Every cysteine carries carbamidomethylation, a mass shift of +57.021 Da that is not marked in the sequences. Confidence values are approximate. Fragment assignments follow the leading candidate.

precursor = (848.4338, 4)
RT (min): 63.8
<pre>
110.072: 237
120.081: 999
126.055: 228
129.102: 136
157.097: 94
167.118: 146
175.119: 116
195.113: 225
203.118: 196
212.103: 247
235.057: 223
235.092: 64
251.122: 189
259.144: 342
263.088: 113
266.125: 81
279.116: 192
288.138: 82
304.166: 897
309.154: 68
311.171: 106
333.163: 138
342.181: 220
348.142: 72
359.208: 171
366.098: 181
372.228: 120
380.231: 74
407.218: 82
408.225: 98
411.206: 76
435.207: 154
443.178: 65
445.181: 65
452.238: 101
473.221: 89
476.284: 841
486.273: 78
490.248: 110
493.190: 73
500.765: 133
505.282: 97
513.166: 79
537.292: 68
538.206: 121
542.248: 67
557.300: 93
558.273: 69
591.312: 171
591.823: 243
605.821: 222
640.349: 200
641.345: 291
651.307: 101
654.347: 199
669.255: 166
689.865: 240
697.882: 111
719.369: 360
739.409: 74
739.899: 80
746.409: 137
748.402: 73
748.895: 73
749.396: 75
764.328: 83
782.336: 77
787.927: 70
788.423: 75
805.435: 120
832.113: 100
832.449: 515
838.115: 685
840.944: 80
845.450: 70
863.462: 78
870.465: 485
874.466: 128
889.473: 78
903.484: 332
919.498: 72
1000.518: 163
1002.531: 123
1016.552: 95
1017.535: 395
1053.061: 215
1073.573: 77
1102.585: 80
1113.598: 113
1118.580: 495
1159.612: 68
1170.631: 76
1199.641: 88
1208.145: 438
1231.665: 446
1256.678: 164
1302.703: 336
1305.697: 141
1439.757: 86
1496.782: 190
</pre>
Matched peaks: y1 (175.119), y4 (476.284), y5 (591.312), y6 (719.369), y7 (832.449), y8 (903.484), y9 (1017.535), y10 (1118.580), y11 (1231.665), y12 (1302.703), y13 (1439.757), y14 (1496.782), y14++ (748.895), y15++ (805.435), y15+++ (537.292), y19++ (1002.531), y20++ (1053.061), y21++ (1102.585), y22++ (1159.612), y23++ (1208.145), y24++ (1256.678), y24+++ (838.115), y25+++ (870.465), b5 (669.255), b6 (782.336), y2-NH3 (259.144), y3-NH3 (372.228), y9-NH3 (1000.518), y14-H2O++ (739.899), y23-NH3++ (1199.641), b6-H2O (764.328), PP-CO internal (167.118), PP internal (195.113), PN internal (212.103), MM-CO internal (235.092), FM-CO internal (251.122), MM internal (263.088), GHA internal (266.125), FM internal (279.116), PPN internal (309.154), PNV internal (311.171), PPNV internal (408.225), immonium H (110.072), immonium F (120.081), y14++ isotope (749.396)
First choice: VFMMCIPPPNVTGSLHLGHALTNAIQDSLTR (99%)
PTMs: only the fixed ones
Elemental formula: C148H240N42O43S3
Calculated monoisotopic mass: 3389.7047 Da
Error: +0.4 ppm
Intensity explained: 59%
Cleavages seen: 21 of 30
Species: Homo sapiens
Measured neutral mass: 3389.706 Da

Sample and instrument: Species: Homo sapiens. Method used for fragmentation: HCD.